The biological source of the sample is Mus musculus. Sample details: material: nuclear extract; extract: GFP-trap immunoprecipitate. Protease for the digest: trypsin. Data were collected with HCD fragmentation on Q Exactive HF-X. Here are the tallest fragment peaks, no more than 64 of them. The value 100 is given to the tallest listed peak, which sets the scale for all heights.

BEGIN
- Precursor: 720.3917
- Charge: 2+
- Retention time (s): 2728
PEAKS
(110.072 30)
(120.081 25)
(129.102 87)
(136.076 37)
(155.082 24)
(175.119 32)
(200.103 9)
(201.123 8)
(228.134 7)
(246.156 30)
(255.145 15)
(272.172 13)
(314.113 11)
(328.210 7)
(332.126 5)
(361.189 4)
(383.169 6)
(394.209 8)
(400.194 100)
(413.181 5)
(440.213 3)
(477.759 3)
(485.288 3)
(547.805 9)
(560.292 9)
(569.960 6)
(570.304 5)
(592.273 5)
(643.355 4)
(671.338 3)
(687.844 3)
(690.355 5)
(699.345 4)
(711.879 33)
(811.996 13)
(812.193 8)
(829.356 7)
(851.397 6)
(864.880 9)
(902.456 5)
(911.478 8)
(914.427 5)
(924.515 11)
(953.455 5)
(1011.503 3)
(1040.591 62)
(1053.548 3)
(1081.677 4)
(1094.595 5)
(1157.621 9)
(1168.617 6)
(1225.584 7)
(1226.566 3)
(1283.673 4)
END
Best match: RQDPQVLSPFPR (highly likely)
PTMs: none | Formula: C64H102N20O18 | Share of listed intensity explained: 40% | Bond coverage: 4 of 11 | Organism: Mus musculus | Order not shown by the fragments: Q2-D3, P4-F10
Interpreted peaks: 175.12: y1, 272.17: y2, 1040.59: y9, 1283.67: y11, 400.19: b3, 1168.62: b10, 255.15: y2-NH3, 383.17: b3-NH3, 711.88: p-NH3²⁺, 440.21: int. DPQV, 120.08: immonium F